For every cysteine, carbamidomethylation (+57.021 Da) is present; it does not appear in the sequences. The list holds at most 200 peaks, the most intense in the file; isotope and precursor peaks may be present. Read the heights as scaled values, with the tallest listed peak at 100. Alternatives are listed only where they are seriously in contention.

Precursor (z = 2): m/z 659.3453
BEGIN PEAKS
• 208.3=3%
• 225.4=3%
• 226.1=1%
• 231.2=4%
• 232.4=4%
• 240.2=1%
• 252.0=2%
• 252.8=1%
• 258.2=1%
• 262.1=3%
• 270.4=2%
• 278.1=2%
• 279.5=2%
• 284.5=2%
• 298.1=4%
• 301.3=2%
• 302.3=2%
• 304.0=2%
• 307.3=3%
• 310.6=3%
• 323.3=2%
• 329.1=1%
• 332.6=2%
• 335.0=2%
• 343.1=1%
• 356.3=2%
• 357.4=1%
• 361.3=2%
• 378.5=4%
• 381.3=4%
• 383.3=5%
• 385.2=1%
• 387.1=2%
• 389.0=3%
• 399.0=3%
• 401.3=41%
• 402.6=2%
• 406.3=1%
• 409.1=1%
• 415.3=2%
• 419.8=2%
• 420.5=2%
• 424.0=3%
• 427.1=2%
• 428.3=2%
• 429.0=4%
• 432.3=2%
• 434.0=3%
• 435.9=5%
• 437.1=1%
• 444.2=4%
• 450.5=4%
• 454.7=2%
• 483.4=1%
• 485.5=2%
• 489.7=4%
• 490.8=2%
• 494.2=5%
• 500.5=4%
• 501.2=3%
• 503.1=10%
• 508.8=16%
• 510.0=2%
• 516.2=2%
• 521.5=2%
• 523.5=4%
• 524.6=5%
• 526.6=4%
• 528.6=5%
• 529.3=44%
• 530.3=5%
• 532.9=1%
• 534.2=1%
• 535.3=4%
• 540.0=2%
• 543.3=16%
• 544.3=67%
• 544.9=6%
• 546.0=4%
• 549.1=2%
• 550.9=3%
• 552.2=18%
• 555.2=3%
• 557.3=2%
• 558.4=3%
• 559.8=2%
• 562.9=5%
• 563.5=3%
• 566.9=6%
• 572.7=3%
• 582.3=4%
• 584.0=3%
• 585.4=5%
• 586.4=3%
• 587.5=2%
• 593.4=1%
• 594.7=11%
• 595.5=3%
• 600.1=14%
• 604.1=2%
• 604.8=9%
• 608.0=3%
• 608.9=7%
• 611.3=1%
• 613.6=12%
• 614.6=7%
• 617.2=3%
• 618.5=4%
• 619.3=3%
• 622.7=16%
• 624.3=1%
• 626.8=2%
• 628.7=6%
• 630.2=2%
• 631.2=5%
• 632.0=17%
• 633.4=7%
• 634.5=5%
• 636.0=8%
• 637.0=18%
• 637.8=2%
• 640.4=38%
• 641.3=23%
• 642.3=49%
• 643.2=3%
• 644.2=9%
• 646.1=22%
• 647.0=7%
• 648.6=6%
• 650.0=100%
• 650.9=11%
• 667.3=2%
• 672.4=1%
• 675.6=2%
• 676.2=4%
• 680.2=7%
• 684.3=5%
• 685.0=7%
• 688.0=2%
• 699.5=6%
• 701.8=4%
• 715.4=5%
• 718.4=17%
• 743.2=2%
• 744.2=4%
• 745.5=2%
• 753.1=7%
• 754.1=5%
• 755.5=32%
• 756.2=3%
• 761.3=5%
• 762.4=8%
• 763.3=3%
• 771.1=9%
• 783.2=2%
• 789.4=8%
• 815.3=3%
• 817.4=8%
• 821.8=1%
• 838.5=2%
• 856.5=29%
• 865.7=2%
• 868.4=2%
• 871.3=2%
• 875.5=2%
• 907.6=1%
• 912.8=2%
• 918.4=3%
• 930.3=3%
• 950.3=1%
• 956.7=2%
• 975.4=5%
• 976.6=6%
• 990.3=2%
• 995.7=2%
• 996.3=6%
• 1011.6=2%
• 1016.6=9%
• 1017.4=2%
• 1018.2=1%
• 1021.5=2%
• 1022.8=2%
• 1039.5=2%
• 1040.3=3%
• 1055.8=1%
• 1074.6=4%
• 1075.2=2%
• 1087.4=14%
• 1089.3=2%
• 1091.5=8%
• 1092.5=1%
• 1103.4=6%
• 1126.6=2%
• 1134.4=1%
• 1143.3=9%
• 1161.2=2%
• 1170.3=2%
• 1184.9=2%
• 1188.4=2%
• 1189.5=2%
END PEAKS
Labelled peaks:
401.3	y3 +PER
529.3	y4 +K
642.3	y5 +L
755.5	y6 +I
856.5	y7 +T
1016.6	y8 +C
508.8	y8²⁺
544.3	y9²⁺ +A
676.2	b6
789.4	b7 +L
444.2	b4-H2O
650.0	prec-H2O²⁺
530.3	y4 M+1
643.2	y5 M+1
1017.4	y8 M+1
Best candidate: TEACTILKPER
Estimated confidence: 99%
Modifications: only the fixed ones
Elemental formula: C55H96N16O19S
Mass error: +0.2 ppm
Explained intensity: 34%
Backbone bonds with an ion: 7 of 10
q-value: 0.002
Species: Mus musculus
Observed mass: 1316.676 Da
Order not shown by the fragments: T1-E2, P9-R11

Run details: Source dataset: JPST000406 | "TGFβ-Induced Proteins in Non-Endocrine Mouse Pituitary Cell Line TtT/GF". Taxonomy: Mus musculus. Sample details: strain: TtT/GF; material: cultured cells; silac mix: vehicle (light) and TGFβ (heavy); fraction: fraction 10. The proteins had been digested by trypsin. The mass spectrometer was LTQ Orbitrap. Fragments were measured at unit resolution, so match them within 0.5 m/z.